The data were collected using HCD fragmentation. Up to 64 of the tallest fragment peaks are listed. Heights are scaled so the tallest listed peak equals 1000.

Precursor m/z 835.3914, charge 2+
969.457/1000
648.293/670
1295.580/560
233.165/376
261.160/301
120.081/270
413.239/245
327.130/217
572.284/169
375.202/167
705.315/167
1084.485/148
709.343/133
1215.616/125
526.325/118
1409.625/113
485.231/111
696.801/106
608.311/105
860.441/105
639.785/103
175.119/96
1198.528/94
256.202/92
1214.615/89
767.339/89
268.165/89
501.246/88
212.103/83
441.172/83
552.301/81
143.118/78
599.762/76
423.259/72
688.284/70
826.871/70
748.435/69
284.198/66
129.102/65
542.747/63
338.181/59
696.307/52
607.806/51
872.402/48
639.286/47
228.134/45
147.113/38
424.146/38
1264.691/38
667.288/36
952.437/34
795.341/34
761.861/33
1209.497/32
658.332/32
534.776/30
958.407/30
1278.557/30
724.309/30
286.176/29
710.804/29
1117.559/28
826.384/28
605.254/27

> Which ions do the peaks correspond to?
175.12 y1 +R, 338.18 y2 +Y, 501.25 y3 +Y, 572.28 y4 +A, 709.34 y5 +H, 872.40 y6 +Y, 969.46 y7 +P, 485.23 y7²⁺, 1084.49 y8 +D, 542.75 y8²⁺, 1198.53 y9 +N, 599.76 y9²⁺, 1295.58 y10 +P, 648.29 y10²⁺, 1409.63 y11 +N, 705.32 y11²⁺, 761.86 y12²⁺ +L, 261.16 b2 +FL, 375.20 b3 +N, 952.44 y7-NH3, 1278.56 y10-NH3, 639.29 y10-H2O²⁺, 639.79 y10-NH3²⁺, 696.31 y11-H2O²⁺, 696.80 y11-NH3²⁺, 233.17 a2, 826.38 parent-H2O²⁺, 826.87 parent-NH3²⁺, 212.10 internal-NP, 228.13 internal-LN, 327.13 internal-PND, 441.17 internal-NPND, 724.31 internal-PNDPYH, 795.34 internal-PYHAYY, 120.08 immonium F

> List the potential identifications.
1. FLNPNDPYHAYYR	secure, 99%

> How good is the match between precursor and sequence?
We calculate m/z 835.3915, so the error is -0.1 ppm.

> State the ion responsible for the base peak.
The peak at m/z 969.457 is the ion y7, which here means the last 7 residues (PYHAYYR), charge 1+.

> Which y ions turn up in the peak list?
y1, y2, y3, y4, y5, y6, y7, y8, y9, y10, y11 and y12.